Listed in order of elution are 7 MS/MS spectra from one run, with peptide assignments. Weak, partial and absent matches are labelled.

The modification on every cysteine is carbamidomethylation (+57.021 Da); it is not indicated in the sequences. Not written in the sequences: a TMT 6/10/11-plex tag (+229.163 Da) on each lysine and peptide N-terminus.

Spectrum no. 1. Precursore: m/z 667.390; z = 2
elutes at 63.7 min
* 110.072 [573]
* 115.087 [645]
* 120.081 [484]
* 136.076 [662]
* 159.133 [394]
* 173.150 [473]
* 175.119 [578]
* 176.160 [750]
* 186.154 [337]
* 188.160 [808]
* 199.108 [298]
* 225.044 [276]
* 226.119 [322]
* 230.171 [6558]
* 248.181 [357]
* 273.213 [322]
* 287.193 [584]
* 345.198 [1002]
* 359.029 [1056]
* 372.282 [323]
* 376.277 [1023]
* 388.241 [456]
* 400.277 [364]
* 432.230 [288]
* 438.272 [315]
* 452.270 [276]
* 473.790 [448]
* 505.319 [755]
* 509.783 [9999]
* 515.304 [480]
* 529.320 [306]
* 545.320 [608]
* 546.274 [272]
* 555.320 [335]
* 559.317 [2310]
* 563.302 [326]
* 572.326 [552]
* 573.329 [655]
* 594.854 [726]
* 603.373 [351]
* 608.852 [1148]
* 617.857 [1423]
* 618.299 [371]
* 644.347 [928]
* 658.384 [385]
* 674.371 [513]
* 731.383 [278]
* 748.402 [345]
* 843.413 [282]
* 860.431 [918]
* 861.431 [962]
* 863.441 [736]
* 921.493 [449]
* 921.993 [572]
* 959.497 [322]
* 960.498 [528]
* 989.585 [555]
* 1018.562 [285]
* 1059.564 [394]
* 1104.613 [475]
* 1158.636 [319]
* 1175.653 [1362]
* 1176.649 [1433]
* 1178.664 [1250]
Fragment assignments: 376.28 (y1 +K), 287.19 (b1 +G), 400.28 (b2 +L), 515.30 (b3 +D), 644.35 (b4 +E), 731.38 (b5 +S), 372.28 (a2), 658.38 (parent-H2O++), 230.17 (whole tag)
Best hit: GLDESGVAK
Certainty: 0.70
Other possibilities: something else (confidence 0.30)

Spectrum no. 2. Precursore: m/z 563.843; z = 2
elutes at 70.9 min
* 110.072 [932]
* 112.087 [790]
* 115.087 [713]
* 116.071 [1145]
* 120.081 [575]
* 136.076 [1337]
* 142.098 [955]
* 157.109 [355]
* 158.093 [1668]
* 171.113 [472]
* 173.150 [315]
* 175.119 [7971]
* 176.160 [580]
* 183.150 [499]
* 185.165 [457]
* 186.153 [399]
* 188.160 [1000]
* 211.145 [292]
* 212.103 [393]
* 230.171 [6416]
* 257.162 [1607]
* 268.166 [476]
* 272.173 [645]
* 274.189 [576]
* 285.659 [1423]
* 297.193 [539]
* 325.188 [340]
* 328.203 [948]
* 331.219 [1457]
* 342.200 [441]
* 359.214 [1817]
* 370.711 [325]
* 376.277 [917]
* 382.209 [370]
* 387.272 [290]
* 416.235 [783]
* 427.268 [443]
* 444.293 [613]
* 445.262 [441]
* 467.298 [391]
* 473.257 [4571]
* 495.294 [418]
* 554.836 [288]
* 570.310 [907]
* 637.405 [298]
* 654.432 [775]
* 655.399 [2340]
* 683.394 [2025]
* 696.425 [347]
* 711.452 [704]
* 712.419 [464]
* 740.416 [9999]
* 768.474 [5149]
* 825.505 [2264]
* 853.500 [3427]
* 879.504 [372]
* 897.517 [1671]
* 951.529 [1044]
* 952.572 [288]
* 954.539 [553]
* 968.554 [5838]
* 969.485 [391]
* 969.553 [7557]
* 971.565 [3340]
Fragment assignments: 175.12 (y1 +R), 274.19 (y2 +V), 387.27 (y3 +L), 444.29 (y4 +G), 654.43 (y6 +PI), 711.45 (y7 +G), 768.47 (y8 +G), 359.21 (b1 +E), 416.24 (b2 +G), 473.26 (b3 +G), 570.31 (b4 +P), 683.39 (b5 +I), 740.42 (b6 +G), 853.50 (b7 +L), 952.57 (b8 +V), 157.11 (y1-H2O), 158.09 (y1-NH3), 257.16 (y2-NH3), 427.27 (y4-NH3), 637.41 (y6-NH3), 331.22 (a1), 445.26 (a3), 655.40 (a5), 712.42 (a6), 825.51 (a7), 554.84 (parent-H2O++), 171.11 (int IG), 183.15 (int PI-CO), 211.15 (int PI), 212.10 (int GGP), 268.17 (int GPI), 325.19 (int GGPI), 112.09 (immonium R-NH3), 230.17 (whole tag)
Best hit: EGGPIGLVR
Certainty: 0.99
Formula: C47[13C]4H88N13[15N]O14 | Calculated monoisotopic mass: 1125.6709 Da | Share of listed intensity explained: 63% | Protein's organism: Saccharomyces cerevisiae

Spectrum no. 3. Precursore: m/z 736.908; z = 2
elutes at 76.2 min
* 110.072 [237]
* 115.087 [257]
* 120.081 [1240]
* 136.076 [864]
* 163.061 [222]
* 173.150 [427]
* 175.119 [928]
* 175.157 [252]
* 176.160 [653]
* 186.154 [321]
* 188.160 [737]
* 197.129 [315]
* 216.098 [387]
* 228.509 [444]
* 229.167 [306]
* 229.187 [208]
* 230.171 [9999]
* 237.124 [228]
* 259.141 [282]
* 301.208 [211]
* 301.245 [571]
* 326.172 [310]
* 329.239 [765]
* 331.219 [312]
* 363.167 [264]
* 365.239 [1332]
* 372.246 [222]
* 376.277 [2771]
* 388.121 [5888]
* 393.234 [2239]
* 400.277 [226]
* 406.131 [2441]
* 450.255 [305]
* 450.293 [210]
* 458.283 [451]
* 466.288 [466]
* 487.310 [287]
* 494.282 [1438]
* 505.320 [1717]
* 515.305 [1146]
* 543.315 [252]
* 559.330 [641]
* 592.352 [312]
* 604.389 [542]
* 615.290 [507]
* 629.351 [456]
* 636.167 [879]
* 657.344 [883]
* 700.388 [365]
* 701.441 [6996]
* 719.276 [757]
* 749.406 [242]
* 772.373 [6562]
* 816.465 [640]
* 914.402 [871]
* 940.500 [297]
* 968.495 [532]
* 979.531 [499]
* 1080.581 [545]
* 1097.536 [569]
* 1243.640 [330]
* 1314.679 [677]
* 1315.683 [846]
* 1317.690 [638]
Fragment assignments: 376.28 (y1 +K), 505.32 (y2 +E), 604.39 (y3 +V), 701.44 (y4 +P), 816.47 (y5 +D), 979.53 (y6 +Y), 1080.58 (y7 +T), 393.23 (b1 +Y), 494.28 (b2 +T), 657.34 (b3 +Y), 772.37 (b4 +D), 968.50 (b6 +PV), 1097.54 (b7 +E), 487.31 (y2-H2O), 365.24 (a1), 466.29 (a2), 629.35 (a3), 940.50 (a6), 197.13 (int PV), 326.17 (int PVE), 136.08 (immonium Y), 230.17 (whole tag)
Best hit: YTYDPVEK
Certainty: 0.99
Formula: C63[13C]8H107N11[15N]2O20 | Calculated monoisotopic mass: 1471.7964 Da | Share of listed intensity explained: 59% | Protein's organism: Saccharomyces cerevisiae

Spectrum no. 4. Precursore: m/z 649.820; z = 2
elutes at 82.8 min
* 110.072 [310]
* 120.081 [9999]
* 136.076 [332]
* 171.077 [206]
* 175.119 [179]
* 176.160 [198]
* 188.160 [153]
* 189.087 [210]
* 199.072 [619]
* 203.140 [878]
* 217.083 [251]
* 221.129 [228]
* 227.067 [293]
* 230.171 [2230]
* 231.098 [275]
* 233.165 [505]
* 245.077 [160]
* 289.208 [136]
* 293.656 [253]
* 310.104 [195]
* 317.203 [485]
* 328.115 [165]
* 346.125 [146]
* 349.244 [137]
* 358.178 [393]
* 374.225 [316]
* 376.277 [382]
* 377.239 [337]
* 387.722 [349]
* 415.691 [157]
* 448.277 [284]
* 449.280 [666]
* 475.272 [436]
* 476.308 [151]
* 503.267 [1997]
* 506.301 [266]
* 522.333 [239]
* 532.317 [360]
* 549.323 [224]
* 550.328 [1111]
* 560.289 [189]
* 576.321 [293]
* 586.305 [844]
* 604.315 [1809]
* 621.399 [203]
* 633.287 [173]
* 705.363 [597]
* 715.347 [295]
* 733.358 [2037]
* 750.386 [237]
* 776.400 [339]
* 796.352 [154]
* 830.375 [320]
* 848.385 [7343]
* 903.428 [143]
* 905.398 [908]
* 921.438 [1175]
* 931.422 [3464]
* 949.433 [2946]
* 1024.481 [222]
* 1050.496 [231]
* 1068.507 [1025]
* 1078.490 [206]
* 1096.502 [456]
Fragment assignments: 203.14 (y2 +IA), 317.20 (b1 +S), 374.23 (b2 +G), 503.27 (b3 +E), 604.32 (b4 +T), 733.36 (b5 +E), 848.39 (b6 +D), 949.43 (b7 +T), 1096.50 (b8 +F), 586.31 (b4-H2O), 715.35 (b5-H2O), 830.38 (b6-H2O), 931.42 (b7-H2O), 1078.49 (b8-H2O), 289.21 (a1), 475.27 (a3), 576.32 (a4), 705.36 (a5), 921.44 (a7), 1068.51 (a8), 189.09 (int DT-CO), 199.07 (int DT-H2O), 217.08 (int DT), 227.07 (int ED-H2O), 231.10 (int ET), 245.08 (int ED), 328.12 (int TED-H2O), 346.13 (int TED), 120.08 (immonium F), 230.17 (whole tag)
Best hit: SGETEDTFIA
Certainty: 0.99
Formula: C53[13C]4H88N11[15N]O22 | Calculated monoisotopic mass: 1297.6241 Da | Share of listed intensity explained: 80%

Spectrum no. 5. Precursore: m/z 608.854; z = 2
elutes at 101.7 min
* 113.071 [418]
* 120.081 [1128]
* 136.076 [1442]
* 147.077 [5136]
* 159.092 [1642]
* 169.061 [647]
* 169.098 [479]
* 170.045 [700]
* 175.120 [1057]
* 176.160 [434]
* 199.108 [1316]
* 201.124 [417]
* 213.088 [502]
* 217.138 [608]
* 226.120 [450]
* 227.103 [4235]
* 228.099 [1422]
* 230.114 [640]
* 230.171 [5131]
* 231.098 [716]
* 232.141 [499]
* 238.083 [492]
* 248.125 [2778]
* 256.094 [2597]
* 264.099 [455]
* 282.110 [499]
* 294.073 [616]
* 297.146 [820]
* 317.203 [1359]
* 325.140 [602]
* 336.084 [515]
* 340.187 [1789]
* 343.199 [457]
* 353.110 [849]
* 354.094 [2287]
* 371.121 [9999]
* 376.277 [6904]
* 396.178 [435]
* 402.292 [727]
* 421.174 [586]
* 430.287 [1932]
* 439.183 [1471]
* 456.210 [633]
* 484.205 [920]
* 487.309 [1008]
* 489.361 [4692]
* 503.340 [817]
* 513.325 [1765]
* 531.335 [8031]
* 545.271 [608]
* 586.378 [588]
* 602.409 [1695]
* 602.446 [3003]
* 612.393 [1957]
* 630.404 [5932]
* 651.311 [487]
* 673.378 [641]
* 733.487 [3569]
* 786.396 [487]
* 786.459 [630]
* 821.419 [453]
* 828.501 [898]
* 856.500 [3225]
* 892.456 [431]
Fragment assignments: 147.08 (y1 +Q), 248.13 (y2 +T), 317.20 (b1 +S), 430.29 (b2 +L), 531.34 (b3 +T), 630.40 (b4 +V), 856.50 (b6 +PE), 230.11 (y2-H2O), 231.10 (y2-NH3), 343.20 (y3-H2O), 513.33 (b3-H2O), 612.39 (b4-H2O), 402.29 (a2), 503.34 (a3), 602.41 (a4), 828.50 (a6), 340.19 (int PEL), 230.17 (whole tag)
Best hit: SLTVPELTQ
Certainty: 0.99
Formula: C51[13C]4H94N11[15N]O18 | Calculated monoisotopic mass: 1215.6914 Da | Share of listed intensity explained: 41% | Protein's organism: Saccharomyces cerevisiae

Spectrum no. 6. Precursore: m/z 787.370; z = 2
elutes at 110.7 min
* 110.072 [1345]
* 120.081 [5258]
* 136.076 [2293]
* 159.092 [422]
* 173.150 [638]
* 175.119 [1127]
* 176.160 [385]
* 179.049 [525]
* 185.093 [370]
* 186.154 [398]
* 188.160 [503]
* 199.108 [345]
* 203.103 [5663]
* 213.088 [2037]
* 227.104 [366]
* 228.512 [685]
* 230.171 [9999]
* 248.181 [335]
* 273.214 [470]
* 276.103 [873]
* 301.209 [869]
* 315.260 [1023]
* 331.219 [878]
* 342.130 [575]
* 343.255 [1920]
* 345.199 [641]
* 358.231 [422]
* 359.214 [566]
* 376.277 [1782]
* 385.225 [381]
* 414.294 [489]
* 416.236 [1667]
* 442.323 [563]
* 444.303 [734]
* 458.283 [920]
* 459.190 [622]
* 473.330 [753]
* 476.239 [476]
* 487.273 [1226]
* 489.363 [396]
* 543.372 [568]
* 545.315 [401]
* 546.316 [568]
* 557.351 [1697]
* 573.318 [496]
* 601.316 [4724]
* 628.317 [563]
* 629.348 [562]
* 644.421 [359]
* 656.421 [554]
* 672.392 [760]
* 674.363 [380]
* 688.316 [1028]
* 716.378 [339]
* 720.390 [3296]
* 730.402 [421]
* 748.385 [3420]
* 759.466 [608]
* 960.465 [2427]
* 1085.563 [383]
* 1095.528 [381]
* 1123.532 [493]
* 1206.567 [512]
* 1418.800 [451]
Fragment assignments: 203.10 (y2 +PS), 301.21 (b1 +A), 358.23 (b2 +G), 487.27 (b3 +E), 601.32 (b4 +N), 748.39 (b5 +F), 960.47 (b7 +PD), 1123.53 (b8 +Y), 185.09 (y2-H2O), 1206.57 (b9-H2O), 273.21 (a1), 573.32 (a4), 720.39 (a5), 1095.53 (a8), 120.08 (immonium F), 136.08 (immonium Y), 230.17 (whole tag)
Best hit: AGENFPDYTFPS
Certainty: 0.99
Formula: C70[13C]4H101N14[15N]O23 | Calculated monoisotopic mass: 1572.7299 Da | Share of listed intensity explained: 55% | Protein's organism: Saccharomyces cerevisiae

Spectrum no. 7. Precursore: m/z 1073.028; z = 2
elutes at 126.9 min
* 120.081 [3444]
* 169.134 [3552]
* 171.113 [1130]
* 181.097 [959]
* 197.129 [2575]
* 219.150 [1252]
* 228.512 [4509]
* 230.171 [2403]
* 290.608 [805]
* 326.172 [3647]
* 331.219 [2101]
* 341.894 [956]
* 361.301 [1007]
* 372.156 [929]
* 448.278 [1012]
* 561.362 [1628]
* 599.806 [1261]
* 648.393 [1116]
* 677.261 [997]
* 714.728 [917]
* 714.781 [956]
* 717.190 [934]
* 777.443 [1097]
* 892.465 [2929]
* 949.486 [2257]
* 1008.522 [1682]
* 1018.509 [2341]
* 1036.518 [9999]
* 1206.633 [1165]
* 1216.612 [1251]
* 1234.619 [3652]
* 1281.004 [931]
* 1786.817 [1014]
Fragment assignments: 448.28 (b2 +AF), 561.36 (b3 +L), 648.39 (b4 +S), 777.44 (b5 +E), 892.47 (b6 +D), 949.49 (b7 +G), 1036.52 (b8 +S), 1234.62 (b10 +PT), 1018.51 (b8-H2O), 1216.61 (b10-H2O), 1008.52 (a8), 169.13 (int PV-CO), 197.13 (int PV), 326.17 (int PVE), 120.08 (immonium F), 230.17 (whole tag)
Best hit: AFLSEDGSPTPVEFFVSS
Certainty: 0.90
Formula: C96[13C]4H146N19[15N]O32 | Calculated monoisotopic mass: 2144.0517 Da | Share of listed intensity explained: 67% | Protein's organism: Saccharomyces cerevisiae

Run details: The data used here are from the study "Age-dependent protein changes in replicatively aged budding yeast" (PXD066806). The biological material was derived from Saccharomyces cerevisiae. The study asks which nuclear proteins change in abundance in the earliest stages of replicative aging in budding yeast. Nuclei from young daughter cells (about 0-2 generations) and moderately aged mother cells (about 6-7 generations) from mini-chemostat aging devices were compared by TMT proteomics, with 5 biological replicates per group multiplexed together. Recorded for this sample: strain: BY4743 (diploid); material: isolated nuclei. Digestion: trypsin. Spectrometer: Q Exactive.